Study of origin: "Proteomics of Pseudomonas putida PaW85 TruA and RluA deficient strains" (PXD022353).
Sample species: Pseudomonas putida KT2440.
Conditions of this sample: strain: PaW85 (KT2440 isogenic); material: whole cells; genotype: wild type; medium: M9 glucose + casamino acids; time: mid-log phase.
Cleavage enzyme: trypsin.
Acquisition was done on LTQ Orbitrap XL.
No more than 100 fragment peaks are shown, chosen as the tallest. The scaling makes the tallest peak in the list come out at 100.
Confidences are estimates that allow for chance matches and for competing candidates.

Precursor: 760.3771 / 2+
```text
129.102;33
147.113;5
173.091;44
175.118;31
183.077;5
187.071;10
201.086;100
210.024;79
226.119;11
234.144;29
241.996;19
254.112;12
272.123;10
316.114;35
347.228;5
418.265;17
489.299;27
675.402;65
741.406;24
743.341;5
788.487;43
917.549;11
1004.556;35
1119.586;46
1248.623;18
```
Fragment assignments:
147.11  y1 +K
234.14  y2 +S
347.23  y3 +L
418.27  y4 +A
489.30  y5 +A
675.40  y7 +SV
788.49  y8 +I
1004.56  y10 +SE
1119.59  y11 +D
1248.62  y12 +E
201.09  b2 +EA
272.12  b3 +A
129.10  y1-H2O
183.08  b2-H2O
254.11  b3-H2O
173.09  a2
316.11  int AED
Top candidate: EAAEDSEISVAALSK (very high, 99%)
Modifications: none | Molecular formula: C63H106N16O27 | Precursor mass error: -1.1 ppm | Cleavages seen: 11 of 14 | From protein: HDOD domain-containing protein (PP_1422, Q88MZ6) | Position in protein: 37-51 | Protein's organism: Pseudomonas putida | Stretches of unproven order: E1-A2, S6-E7, S9-V10